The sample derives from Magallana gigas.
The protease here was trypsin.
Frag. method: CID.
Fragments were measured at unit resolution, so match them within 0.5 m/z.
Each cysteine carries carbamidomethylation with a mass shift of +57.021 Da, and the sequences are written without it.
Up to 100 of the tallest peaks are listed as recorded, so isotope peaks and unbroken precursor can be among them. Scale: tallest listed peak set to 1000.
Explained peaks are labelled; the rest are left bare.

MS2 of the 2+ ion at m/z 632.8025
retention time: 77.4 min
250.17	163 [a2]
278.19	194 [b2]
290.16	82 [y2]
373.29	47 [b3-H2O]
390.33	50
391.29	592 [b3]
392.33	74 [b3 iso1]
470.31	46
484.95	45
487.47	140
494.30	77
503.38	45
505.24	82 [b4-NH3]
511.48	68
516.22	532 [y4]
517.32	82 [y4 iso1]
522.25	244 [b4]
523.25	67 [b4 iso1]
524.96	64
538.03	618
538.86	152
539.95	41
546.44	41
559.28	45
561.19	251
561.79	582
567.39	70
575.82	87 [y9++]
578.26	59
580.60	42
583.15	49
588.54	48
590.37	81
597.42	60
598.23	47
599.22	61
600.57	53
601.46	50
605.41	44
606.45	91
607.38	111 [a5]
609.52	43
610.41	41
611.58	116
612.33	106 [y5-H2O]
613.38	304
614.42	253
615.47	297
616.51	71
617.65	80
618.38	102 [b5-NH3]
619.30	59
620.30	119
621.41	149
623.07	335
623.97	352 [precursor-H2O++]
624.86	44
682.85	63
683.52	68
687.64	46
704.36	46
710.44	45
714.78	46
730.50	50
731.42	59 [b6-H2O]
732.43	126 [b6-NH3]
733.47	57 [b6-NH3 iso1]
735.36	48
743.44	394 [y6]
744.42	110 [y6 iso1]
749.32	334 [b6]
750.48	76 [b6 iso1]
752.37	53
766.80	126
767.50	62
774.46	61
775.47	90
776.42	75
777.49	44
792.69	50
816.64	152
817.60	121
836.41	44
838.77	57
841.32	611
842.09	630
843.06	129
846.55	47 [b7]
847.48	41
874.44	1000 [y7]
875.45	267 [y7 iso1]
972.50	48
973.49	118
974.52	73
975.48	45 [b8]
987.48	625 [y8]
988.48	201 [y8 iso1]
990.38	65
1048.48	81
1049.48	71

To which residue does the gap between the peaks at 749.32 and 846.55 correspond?
It works out to 97.23, which fits proline (P) (residue mass 97.05).

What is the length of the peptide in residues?
It contains 10 residues.

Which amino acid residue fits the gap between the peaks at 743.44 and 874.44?
It works out to 131.00, which fits methionine (M) (residue mass 131.04).

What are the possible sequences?
NYIMLNPEDR 99%

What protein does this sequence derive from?
Uncharacterized protein (A0A8W8J976), residues 291 to 300 (other genes whose proteins hold it: 1).